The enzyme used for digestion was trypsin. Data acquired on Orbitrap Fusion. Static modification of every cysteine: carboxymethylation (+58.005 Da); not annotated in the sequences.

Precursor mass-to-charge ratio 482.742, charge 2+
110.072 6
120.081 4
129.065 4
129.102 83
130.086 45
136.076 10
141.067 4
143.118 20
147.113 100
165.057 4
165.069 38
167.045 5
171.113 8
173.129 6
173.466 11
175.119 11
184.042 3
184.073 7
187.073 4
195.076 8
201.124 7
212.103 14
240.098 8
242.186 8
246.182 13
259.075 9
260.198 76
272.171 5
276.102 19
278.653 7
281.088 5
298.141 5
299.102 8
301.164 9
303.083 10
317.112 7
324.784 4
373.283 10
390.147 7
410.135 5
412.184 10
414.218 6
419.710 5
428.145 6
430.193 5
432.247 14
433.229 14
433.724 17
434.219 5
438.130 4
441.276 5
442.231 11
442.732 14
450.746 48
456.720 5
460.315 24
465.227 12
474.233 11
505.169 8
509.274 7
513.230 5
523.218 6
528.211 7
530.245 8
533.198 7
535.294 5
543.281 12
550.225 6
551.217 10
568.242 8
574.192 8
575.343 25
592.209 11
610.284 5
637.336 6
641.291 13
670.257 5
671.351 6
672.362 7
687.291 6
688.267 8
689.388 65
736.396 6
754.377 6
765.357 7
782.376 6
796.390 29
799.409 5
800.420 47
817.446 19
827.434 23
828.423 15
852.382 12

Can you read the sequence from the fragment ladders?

The precursor ion at m/z 482.742 carries charge 2+, so its neutral mass is 963.469 Da.

Start at 19.018 (water plus a proton) and follow the y series from the C-terminus:
y1 147.113: +128.095 = K
y2 260.198: +113.085 = L/I
y3 373.283: +113.085 = L/I
y4 460.315: +87.032 = S
y5 575.343: +115.028 = D
y6 689.388: +114.045 = N
y7 817.446: +128.058 = Q
From: last y ion; to: whole peptide (MH+); difference: 147.03 = M(+15.99)

The b series is read from the N-terminus and starts from a proton (1.007):
b2 276.102: +275.095 = a gap (could be M(+15.99) + Q, in either order)
b3 390.147: +114.045 = N
b4 505.169: +115.022 = D
b5 592.209: +87.040 = S
Last b ion to MH+ minus water: 354.26 = unidentified residues

Matched to M[Oxidation]QNDSILK, 963.470 Da calc. These steps cannot tell L from I.

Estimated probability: 99%
What each peak is:
147.113  y1
260.198  y2
373.283  y3
460.315  y4
575.343  y5
689.388  y6
817.446  y7
276.102  b2
390.147  b3
505.169  b4
592.209  b5
129.102  y1-H2O
130.086  y1-NH3
242.186  y2-H2O
672.362  y6-NH3
800.420  y7-NH3
212.103  b2-CH4SO
259.075  b2-NH3
528.211  b5-CH4SO
574.192  b5-H2O
641.291  b6-CH4SO
688.267  b6-NH3
754.377  b7-CH4SO
450.746  parent-CH4SO(2+)
474.233  parent-NH3(2+)
299.102  int NDS-H2O
317.112  int NDS
430.193  int NDSI